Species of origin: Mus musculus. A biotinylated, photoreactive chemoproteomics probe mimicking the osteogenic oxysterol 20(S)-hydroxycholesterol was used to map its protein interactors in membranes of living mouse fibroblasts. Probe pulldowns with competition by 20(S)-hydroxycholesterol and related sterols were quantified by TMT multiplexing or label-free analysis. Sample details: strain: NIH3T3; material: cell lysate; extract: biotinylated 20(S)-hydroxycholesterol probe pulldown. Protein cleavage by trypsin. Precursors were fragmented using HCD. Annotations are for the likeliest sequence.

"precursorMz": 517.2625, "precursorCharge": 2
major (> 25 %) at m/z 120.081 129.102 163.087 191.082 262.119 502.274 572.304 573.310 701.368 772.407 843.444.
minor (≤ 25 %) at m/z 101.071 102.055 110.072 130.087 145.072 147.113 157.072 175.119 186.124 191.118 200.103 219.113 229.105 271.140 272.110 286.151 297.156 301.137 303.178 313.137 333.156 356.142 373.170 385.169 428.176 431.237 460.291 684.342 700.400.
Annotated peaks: {"175.119": "y1 +R", "303.178": "y2 +Q", "431.237": "y3 +Q", "502.274": "y4 +A", "573.310": "y5 +A", "701.368": "y6 +Q", "772.407": "y7 +A", "843.444": "y8 +A", "191.082": "b1 +[+43.0058]-F", "262.119": "b2 +A", "333.156": "b3 +A", "286.151": "y2-NH3", "684.342": "y6-NH3", "163.087": "a1", "200.103": "int. AQ", "271.140": "int. AAQ", "101.071": "Imm-Q", "120.081": "Imm-F"}
Top hit: [+43.0058]-FAAQAAQQR
Assignment confidence: fairly confident, 90%
Could also be: nothing close
Modified residues: carbamylation on the N-terminus
Chemical formula: C43H68N16O14
Intensity explained: 70%
Precursor neutral mass: 1032.510 Da
Order not shown by the fragments: none